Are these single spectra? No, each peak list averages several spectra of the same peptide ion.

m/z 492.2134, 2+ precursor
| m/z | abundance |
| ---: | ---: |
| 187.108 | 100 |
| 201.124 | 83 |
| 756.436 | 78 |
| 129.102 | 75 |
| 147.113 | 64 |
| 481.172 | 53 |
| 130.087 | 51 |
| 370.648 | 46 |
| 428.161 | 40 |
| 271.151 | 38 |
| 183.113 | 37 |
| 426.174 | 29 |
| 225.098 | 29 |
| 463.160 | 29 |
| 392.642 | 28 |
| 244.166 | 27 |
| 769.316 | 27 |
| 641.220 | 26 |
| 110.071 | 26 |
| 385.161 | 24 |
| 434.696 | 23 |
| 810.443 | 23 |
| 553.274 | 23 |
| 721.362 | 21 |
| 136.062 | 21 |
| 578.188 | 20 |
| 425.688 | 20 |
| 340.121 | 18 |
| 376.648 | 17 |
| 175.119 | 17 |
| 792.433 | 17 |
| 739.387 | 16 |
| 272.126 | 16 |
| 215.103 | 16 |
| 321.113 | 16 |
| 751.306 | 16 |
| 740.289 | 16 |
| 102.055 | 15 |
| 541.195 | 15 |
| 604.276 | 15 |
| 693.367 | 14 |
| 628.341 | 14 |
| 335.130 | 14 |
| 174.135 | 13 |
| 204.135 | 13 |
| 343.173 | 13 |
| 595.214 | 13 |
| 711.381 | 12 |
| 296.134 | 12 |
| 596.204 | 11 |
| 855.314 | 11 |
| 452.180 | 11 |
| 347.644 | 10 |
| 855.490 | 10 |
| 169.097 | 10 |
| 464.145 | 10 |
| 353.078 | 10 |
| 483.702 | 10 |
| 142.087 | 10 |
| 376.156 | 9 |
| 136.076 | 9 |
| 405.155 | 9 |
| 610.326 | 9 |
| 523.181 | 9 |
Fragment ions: 147.113 [y1+], 769.316 [y8+], 385.161 [y8++], 434.696 [y9++], 215.103 [b2+], 272.126 [b3+], 129.102 [y1-H2O+], 130.087 [y1-NH3+], 201.124 [y2-NH3+], 595.214 [y6-H2O+], 596.204 [y6-NH3+], 347.644 [y7-H2O++], 751.306 [y8-H2O+], 376.156 [y8-H2O++], 376.648 [y8-NH3++], 425.688 [y9-H2O++], 426.174 [y9-NH3++], 187.108 [a2+], 483.702 [parent-NH3++]
Best candidate: DVGVDNAGAK plus a potassium ion in place of a proton (+37.956 Da), site not determined
Certainty: probable, 90%

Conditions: Sample origin: Escherichia coli. Peptides were fragmented with HCD.